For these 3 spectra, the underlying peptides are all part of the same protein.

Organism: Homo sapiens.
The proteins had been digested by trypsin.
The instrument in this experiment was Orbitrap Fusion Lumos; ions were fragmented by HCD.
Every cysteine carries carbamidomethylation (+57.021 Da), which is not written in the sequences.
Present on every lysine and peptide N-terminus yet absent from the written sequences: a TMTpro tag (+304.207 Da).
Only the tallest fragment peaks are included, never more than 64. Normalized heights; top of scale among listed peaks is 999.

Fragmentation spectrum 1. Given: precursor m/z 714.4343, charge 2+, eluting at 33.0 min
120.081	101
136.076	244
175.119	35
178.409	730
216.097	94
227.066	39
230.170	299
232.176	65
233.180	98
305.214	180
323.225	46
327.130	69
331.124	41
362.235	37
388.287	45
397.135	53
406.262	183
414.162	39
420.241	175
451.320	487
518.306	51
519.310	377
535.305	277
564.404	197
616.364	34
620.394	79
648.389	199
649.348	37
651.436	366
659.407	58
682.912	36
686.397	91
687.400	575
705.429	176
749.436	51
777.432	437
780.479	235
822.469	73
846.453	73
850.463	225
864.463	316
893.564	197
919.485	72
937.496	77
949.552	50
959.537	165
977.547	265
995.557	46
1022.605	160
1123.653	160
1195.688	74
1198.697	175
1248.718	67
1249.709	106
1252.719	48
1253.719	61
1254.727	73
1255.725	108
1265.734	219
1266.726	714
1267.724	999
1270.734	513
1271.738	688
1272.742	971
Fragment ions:
451.320 → y1
777.432 → b4
651.436 → y3
864.463 → b5
535.305 → b2
977.547 → b6
780.479 → y4
648.389 → b3
893.564 → y5
564.404 → y2
406.262 → b1
305.214 → intact tag
705.429 → prec-H2O²⁺
959.537 → b6-H2O
1022.605 → y6
620.394 → a3
846.453 → b5-H2O
749.436 → a4
949.552 → a6
ID: TELESLK (prob. 0.99)

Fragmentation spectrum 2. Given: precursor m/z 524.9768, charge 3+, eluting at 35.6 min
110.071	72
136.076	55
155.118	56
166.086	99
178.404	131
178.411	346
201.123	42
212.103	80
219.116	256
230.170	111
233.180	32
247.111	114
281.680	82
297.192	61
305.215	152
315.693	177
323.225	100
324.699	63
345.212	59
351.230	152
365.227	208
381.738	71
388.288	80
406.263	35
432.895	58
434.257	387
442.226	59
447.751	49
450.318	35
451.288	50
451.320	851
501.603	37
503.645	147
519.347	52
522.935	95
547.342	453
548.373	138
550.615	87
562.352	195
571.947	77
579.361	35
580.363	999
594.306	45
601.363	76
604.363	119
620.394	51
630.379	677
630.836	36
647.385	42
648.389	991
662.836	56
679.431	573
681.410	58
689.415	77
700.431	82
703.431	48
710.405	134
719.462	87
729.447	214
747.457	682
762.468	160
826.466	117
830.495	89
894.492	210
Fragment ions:
580.363 → y2
648.389 → b3
451.320 → y1
747.457 → b4
630.379 → b3-H2O
679.431 → y3
547.342 → b2
434.257 → b1
219.116 → int VM[Oxidation]-CO
729.447 → b4-H2O
894.492 → b5
562.352 → y2-H2O
762.468 → y4-CH4SO
305.215 → intact tag
503.645 → prec-CH4SO³⁺
826.466 → y4
247.111 → int VM[Oxidation]
830.495 → b5-CH4SO
719.462 → a4
281.680 → y2-H2O²⁺
519.347 → a2
620.394 → a3
201.123 → int TV
406.263 → a1
ID: EITVM[Oxidation]VEK (prob. 0.99)

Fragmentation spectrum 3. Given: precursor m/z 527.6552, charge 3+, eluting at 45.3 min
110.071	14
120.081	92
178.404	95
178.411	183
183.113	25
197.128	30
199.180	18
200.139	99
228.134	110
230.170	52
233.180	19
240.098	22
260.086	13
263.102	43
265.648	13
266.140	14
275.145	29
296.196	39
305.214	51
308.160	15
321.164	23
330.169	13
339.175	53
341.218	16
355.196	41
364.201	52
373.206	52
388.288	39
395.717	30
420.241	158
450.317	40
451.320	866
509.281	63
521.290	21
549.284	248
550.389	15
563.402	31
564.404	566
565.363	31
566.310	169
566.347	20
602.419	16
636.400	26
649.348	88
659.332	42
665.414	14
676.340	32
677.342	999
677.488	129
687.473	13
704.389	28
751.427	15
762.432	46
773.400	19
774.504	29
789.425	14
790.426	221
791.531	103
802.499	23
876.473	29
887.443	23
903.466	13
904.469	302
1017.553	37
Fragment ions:
677.342 → b3
451.320 → y1
564.404 → y2
904.469 → b5
549.284 → b2
790.426 → b4
420.241 → b1
677.488 → y3
228.134 → int IN
791.531 → y4
200.139 → int IN-CO
649.348 → a3
305.214 → intact tag
762.432 → a4
659.332 → b3-H2O
1017.553 → b6
876.473 → a5
774.504 → y4-NH3
887.443 → b5-NH3
521.290 → a2
773.400 → b4-NH3
341.218 → int INL
ID: DEQINLLK (prob. 0.99)

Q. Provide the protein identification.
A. Golgin subfamily A member 4 (GOLGA4, Q13439).